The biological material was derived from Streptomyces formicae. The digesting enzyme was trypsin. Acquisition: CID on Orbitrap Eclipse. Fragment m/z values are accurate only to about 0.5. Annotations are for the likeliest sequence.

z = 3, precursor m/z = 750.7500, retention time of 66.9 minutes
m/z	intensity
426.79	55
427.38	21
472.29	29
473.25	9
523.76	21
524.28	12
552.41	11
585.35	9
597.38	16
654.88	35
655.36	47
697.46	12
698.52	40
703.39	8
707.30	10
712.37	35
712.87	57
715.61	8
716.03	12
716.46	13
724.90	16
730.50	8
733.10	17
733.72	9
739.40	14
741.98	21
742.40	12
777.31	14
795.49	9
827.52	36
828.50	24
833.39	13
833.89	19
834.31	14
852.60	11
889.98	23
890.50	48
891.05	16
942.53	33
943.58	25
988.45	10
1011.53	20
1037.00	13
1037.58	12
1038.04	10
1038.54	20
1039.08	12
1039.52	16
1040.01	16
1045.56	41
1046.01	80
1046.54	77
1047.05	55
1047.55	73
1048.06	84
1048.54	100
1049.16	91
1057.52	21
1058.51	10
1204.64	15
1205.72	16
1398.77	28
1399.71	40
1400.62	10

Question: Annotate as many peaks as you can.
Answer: {"b2++": 426.79, "y4": 472.29, "y4 13C": 473.25, "b4++": 523.76, "y5": 585.35, "b5++": 597.38, "b6++": 655.36, "y6": 698.52, "b7-H2O++": 703.39, "b7++": 712.87, "y7": 827.52, "y7 13C": 828.50, "b9++": 833.39, "b2": 852.60, "b10++": 889.98, "y8": 942.53, "y8 13C": 943.58, "b13++": 1038.54, "b4": 1046.54, "y9": 1057.52, "y9 13C": 1058.51, "y10": 1204.64, "y12": 1398.77}

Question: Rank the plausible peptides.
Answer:
1) [TMTpro]-K[TMTpro]DGHFDDELLPVTR [high, 99%]

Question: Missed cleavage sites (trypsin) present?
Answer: Missed cleavage count: 1; located after K1.

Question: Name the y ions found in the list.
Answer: y4, y5, y6, y7, y8, y9, y10 and y12.

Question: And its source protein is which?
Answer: acetyl-CoA C-acyltransferase (KY5_7306, A0A291QLH1), residues 197 to 210.